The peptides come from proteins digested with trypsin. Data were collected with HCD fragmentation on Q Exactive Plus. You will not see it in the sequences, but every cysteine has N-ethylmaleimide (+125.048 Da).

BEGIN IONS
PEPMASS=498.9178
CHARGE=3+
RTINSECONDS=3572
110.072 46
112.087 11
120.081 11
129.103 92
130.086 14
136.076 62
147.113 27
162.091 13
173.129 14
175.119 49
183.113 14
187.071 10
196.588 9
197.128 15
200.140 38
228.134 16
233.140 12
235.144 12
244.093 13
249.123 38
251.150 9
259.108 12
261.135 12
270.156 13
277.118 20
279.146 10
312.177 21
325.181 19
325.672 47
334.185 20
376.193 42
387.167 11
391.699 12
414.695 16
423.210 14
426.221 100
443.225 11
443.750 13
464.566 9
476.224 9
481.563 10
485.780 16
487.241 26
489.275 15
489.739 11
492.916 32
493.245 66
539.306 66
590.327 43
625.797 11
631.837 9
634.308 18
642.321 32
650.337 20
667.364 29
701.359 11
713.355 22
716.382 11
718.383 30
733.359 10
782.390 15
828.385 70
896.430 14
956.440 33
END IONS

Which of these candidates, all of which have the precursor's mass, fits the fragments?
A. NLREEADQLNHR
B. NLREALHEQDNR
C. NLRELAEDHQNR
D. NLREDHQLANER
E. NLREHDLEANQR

A

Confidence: secure
Fragment ions:
ion	m/z
y1	175.119
y2	312.177
y3	426.221
y4	539.306
y4^2	270.156
y5	667.364
y5^2	334.185
y6	782.390
y6^2	391.699
y10^2	634.308
y10^3	423.210
b2	228.134
b5	642.321
b6	713.355
b7	828.385
b7^2	414.695
b8	956.440
y5-NH3	650.337
y5-NH3^2	325.672
y10-NH3^2	625.797
a2	200.140
parent-H2O^3	492.916
parent-NH3^3	493.245
internal AD	187.071
internal DQ	244.093
imm(H)	110.072
imm(R-NH3)	112.087